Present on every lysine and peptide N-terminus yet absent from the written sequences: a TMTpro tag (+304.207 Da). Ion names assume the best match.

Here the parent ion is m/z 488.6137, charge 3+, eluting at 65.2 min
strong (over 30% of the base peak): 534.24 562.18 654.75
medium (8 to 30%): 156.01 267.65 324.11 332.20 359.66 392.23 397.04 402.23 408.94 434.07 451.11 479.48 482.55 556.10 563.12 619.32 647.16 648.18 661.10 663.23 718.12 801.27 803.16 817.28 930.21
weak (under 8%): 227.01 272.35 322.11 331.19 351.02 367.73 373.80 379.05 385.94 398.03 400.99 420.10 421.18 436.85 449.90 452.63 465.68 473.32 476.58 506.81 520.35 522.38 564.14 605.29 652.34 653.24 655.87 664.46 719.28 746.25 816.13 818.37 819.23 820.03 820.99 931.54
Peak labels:
156.01	y1 +H
227.01	y2 +A
397.04	y4 +GI
267.65	y5^2+ +H
647.16	y6 +I
324.11	y6^2+
746.25	y7 +V
373.80	y7^2+
803.16	y8 +G
402.23	y8^2+
434.07	b1 +E
562.18	b2 +Q
661.10	b3 +V
718.12	b4 +G
359.66	b4^2+
817.28	b5 +V
408.94	b5^2+
930.21	b6 +I
465.68	b6^2+
619.32	b9^2+ +HGI
654.75	b10^2+ +A
379.05	y4-H2O
482.55	prec-H2O^3+
398.03	y4 iso1
563.12	b2 iso1
648.18	y6 iso1
719.28	b4 iso1
818.37	b5 iso1
Putative peptide: EQVGVIHGIAH
P(correct): 0.99
PTMs: only the fixed ones | Chemical formula: C59[13C]7H107N17[15N]2O18 | Calculated monoisotopic mass: 1462.8217 Da | Explained intensity: 61% | Cleavages seen: 9 of 10 | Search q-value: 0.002 | Termini: one end was not made by the enzyme | Order not fixed by the main ion series: G8-I9

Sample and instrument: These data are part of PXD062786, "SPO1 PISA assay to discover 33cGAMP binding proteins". The origin of the sample is Bacillus phage SPO1. Proteins were proteolysed with trypsin. Measured on Orbitrap Eclipse (CID). The fragment scans are low resolution (about ±0.5 m/z).